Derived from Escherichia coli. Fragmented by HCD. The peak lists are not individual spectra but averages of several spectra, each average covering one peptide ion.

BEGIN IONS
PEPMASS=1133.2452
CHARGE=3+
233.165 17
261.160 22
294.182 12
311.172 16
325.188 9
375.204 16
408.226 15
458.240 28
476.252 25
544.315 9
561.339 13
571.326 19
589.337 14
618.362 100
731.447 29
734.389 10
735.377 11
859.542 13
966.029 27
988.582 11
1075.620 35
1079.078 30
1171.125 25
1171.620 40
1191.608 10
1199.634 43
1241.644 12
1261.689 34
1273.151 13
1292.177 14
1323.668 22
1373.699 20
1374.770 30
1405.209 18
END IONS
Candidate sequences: {"FLNTLYTM(ox)GPSPEPNMTILWSEKLPLNFK": "confident"}
Modifications: oxidation on M8 | Theoretical neutral mass: 3396.7138 Da | Matched intensity: 89% | Protein's organism: Escherichia coli | Order taken from the database: F1-L2, P10-S11, P12-E13, P14-I18, P25-L26, F28-K29
Fragment ions: 294.182 (y2); 408.226 (y3); 618.362 (y5); 731.447 (y6); 859.542 (y7); 988.582 (y8); 1075.620 (y9); 1261.689 (y10); 1374.770 (y11); 966.029 (y16 2+); 1079.078 (y18 2+); 1171.125 (y20 2+); 1199.634 (y21 2+); 1273.151 (y22 2+); 1323.668 (y23 2+); 1405.209 (y24 2+); 261.160 (b2); 375.204 (b3); 476.252 (b4); 589.337 (b5); 458.240 (b4-H2O); 571.326 (b5-H2O); 734.389 (b6-H2O); 735.377 (b6-NH3); 233.165 (a2); 561.339 (a5); 325.188 (int PLN); 1171.620 (y20 2+ iso1)